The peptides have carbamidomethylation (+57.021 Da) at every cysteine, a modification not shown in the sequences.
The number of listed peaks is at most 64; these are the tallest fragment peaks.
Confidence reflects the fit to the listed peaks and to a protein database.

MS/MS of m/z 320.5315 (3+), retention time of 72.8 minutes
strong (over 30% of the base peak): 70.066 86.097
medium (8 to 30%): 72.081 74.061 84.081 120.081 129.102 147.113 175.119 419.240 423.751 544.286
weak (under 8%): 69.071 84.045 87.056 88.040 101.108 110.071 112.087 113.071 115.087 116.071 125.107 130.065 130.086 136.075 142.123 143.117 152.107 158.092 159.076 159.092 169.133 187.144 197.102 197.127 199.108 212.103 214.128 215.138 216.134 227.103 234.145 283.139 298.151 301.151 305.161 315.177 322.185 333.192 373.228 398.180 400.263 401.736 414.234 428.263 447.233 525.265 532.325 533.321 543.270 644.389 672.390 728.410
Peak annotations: Imm-P = 70.07; Imm-T = 74.06; Imm-L/I = 86.10; Imm-R-NH3 = 112.09; Imm-F = 120.08; y1-NH3 = 158.09; internal TG = 159.08; y1 = 175.12; a2 = 187.14; b2-H2O = 197.13; internal GR = 214.13; b2 = 215.14; y2-NH3 = 305.16; internal TGR = 315.18; y2 = 322.19; y6²⁺ = 373.23; a4 = 400.26; y3 = 419.24; y7²⁺ = 423.75; b4 = 428.26; y4 = 532.33; y6-NH3 = 728.41
Assignment: LTGRLPFR [99%]
Matched intensity: 62%; Neutral mass: 958.573 Da; Order taken from the database: G3-R4

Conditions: Sample source (organism): Homo sapiens. Sample details: material: cell line; strain: COV318. The protein sample was treated with trypsin for digestion. The method of fragmentation was HCD.